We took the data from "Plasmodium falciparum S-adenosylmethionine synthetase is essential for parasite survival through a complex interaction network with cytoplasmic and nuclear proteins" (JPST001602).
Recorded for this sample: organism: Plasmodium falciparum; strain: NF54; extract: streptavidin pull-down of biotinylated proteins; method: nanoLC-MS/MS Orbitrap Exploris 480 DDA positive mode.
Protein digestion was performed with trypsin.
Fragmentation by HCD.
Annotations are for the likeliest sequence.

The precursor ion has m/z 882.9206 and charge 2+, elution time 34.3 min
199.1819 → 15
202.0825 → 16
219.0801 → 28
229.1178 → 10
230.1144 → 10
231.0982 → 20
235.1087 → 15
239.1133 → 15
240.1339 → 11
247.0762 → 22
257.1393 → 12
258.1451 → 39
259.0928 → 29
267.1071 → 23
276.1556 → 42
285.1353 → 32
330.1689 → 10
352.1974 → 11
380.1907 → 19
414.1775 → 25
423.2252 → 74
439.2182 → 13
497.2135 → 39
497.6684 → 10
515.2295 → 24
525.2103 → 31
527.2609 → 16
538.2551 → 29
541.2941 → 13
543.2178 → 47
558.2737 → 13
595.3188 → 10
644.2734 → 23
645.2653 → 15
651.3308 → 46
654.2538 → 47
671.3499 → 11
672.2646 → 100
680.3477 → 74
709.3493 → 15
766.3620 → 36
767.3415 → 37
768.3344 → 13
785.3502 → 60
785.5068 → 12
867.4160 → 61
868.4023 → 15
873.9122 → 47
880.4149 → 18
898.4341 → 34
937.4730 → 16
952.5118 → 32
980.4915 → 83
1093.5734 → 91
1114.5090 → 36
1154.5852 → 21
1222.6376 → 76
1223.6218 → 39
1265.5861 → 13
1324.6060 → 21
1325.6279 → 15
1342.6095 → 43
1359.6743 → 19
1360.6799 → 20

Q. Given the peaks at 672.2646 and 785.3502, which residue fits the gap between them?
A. A gap of 113.0856 fits leucine or isoleucine (L/I), residue mass 113.0841.

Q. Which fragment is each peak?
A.
276.16 y2 +EK
423.23 y3 +F
538.26 y4 +D
651.33 y5 +I
766.36 y6 +D
867.42 y7 +T
980.49 y8 +L
1093.57 y9 +I
1222.64 y10 +E
1359.67 y11 +H
680.35 y11²⁺
259.09 b2 +EE
543.22 b4 +FH
672.26 b5 +E
785.35 b6 +I
898.43 b7 +L
1114.51 b9 +TD
1342.61 b11 +ID
258.15 y2-H2O
671.35 y11-H2O²⁺
525.21 b4-H2O
654.25 b5-H2O
767.34 b6-H2O
880.41 b7-H2O
1324.61 b11-H2O
231.10 a2
515.23 a4
644.27 a5
873.91 p-H2O²⁺
229.12 internal DI
239.11 internal HE-CO
257.14 internal FH-CO
267.11 internal HE
285.14 internal FH
330.17 internal LTD
380.19 internal HEI
414.18 internal EFH
527.26 internal FHEI
1360.68 y11 13C

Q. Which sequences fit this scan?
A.
1. EEFHEILTDIDFEK (high)

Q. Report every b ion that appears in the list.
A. b2, b4, b5, b6, b7, b9 and b11.

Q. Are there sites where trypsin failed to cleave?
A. The peptide contains none.